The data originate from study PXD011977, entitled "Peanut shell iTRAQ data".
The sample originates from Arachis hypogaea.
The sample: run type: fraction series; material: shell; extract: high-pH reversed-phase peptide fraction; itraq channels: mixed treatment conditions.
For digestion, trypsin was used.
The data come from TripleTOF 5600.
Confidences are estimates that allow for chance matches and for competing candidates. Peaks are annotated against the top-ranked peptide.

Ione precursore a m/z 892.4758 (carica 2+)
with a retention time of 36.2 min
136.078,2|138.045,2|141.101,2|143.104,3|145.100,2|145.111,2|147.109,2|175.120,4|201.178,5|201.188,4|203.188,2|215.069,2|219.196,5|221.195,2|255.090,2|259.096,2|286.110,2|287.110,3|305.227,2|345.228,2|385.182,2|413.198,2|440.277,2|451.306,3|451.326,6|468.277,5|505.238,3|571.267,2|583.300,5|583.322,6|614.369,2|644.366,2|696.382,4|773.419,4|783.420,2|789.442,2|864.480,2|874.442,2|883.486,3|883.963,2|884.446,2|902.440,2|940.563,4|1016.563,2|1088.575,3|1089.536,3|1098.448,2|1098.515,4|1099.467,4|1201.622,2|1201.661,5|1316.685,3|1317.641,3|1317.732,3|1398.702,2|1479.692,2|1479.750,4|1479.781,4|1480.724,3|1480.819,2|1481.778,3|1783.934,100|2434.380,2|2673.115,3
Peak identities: {"1783.934": "precursor", "468.277": "b1", "1201.661": "y11", "583.300": "b2", "696.382": "b3", "175.120": "y1", "773.419": "y7", "1088.575": "y10", "1316.685": "y12", "136.078": "imm(Y)", "883.963": "precursor-NH3++", "345.228": "y3", "783.420": "b4", "884.446": "y8-H2O", "864.480": "b5-H2O", "440.277": "a1", "644.366": "y6"}
Potential peptides:
1) (itraq8)-YDLSVEEAVELGR: very high
Modifications: an iTRAQ 8-plex tag on the N-terminus; Mass error: +3.6 ppm; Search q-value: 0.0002; Neutral mass: 1782.937 Da